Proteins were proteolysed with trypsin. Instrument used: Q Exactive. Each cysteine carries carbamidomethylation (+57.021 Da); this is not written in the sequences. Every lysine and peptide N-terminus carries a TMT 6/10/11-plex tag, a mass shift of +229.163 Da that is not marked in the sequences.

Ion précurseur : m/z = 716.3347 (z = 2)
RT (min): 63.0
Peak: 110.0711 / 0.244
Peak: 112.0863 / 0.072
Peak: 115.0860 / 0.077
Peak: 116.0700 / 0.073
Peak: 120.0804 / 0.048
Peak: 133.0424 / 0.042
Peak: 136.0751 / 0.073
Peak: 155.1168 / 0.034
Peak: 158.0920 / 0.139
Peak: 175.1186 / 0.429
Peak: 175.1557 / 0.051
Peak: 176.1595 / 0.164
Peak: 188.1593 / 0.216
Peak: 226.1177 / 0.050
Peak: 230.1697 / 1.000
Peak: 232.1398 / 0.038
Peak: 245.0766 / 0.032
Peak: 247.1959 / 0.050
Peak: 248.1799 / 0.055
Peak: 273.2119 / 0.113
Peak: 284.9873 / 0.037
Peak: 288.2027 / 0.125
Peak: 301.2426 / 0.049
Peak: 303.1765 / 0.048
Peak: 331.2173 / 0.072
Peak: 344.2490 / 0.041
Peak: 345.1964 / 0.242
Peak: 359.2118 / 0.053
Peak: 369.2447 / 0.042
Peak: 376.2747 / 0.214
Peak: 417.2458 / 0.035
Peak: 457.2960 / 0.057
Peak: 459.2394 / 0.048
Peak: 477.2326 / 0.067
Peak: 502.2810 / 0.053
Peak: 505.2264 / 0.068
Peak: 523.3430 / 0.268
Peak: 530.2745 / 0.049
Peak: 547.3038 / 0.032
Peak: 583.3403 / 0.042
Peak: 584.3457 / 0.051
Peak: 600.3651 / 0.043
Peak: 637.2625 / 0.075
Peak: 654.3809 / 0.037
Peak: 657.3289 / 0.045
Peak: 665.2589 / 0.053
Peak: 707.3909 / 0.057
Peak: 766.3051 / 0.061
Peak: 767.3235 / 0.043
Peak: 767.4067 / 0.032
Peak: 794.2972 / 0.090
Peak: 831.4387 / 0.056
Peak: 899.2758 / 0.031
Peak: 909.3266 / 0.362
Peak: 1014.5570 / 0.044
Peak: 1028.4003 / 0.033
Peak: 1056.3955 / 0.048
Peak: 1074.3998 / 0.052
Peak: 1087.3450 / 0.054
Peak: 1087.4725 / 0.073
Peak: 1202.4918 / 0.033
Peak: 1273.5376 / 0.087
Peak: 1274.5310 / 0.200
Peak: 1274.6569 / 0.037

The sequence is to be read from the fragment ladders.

Precursor at m/z 716.3347 and 2+, hence neutral mass 1430.655 Da.

The y ladder begins at 19.018 (water plus a proton) and is read from the C-terminus:
y1 376.2747: +357.2569 = K(+229.16)
y2 523.3430: +147.0683 = F
y4 767.4067: +244.0637 = maybe D + E; order not shown
y6 1087.4725: +320.0658 = a gap consistent with C(+57.02) + C(+57.02)
Taking the last y ion from MH+ leaves 344.19 = D with the terminal +229.16

b series from the N-terminal end, starting value H+ (1.007):
b1 345.1964: +344.1891 = D with the terminal +229.16
b2 505.2264: +160.0300 = C(+57.02)
b3 665.2589: +160.0325 = C(+57.02)
b4 794.2972: +129.0383 = E
b5 909.3266: +115.0294 = D
b6 1056.3955: +147.0689 = F
Final b -> MH+ less water: 357.26 = K(+229.16)

For the matched peptide, DCCEDFK, the calculated mass is 1430.658 Da.

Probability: 0.99
Peak identities: immonium F 120.0804; immonium C(cam) 133.0424; cleaved tag 230.1697; b1 345.1964; y1 376.2747; a2 477.2326; b2 505.2264; y2 523.3430; a3 637.2625; b3 665.2589; a4 766.3051; y4 767.4067; b4 794.2972; b5 909.3266; a6 1028.4003; b6 1056.3955; y6 1087.4725